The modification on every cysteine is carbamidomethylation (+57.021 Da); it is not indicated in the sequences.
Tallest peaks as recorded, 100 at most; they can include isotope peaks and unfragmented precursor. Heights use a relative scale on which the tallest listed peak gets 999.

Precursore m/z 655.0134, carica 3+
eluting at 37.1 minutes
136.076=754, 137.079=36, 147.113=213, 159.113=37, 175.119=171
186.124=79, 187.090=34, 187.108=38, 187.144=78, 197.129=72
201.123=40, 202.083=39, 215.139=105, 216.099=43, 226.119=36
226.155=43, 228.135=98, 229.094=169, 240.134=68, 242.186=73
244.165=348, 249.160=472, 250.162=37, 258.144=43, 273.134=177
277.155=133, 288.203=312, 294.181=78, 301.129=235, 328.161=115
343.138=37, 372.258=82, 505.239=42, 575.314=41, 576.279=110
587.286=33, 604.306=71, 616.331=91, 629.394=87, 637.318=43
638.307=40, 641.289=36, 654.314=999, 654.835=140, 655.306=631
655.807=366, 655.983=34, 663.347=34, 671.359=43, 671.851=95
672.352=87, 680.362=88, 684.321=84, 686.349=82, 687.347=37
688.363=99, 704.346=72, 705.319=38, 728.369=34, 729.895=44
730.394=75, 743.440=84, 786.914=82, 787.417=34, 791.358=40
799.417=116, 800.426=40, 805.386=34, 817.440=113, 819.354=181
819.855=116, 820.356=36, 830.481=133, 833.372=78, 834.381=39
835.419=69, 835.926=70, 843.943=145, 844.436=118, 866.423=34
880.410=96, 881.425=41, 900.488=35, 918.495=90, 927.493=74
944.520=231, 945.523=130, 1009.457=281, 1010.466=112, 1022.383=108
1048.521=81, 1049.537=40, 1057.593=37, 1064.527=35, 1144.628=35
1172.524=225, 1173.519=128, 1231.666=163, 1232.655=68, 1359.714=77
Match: YLNNVQSSINSNGSIKPK
Match confidence: very strong
Molecular formula: C84H139N25O29
Error: +0.7 ppm
Intensity explained: 43%
Organism: Nasonia vitripennis
Fragment matches:
136.076: imm. Y
137.079: imm. Y isotope
147.113: y1
201.123: int SI
202.083: int NS
216.099: int QS
226.155: y2-H2O
228.135: int LN
229.094: int NN
240.134: int GSI-H2O
242.186: int IK
244.165: y2
249.160: a2
250.162: a2 isotope
258.144: int GSI
277.155: b2
328.161: int NNV
372.258: y3
505.239: b4
587.286: b5-NH3
604.306: b5
616.331: y12^2+
629.394: y6
671.359: y13-H2O^2+
671.851: y13-NH3^2+
672.352: y13-NH3^2+ isotope
680.362: y13^2+
729.895: y14^2+
730.394: y14^2+ isotope
743.440: y7
786.914: y15^2+
787.417: y15^2+ isotope
830.481: y8
835.419: y16-NH3^2+
835.926: y16-NH3^2+ isotope
843.943: y16^2+
900.488: y17^2+
927.493: y9-NH3
944.520: y9
945.523: y9 isotope
1057.593: y10
1144.628: y11
1231.666: y12
1359.714: y13
Likely also present: HYEFNESDLR (2+, m/z 655.29): y1 175.119, y2 288.203, b2 301.129, y7 880.410, y8 1009.457, b8 1022.383, y9 1172.524

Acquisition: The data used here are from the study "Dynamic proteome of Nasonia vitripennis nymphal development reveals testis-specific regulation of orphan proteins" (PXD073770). The sample was obtained from Nasonia vitripennis. The peptides result from digestion with trypsin. The peptides were measured on Q Exactive HF.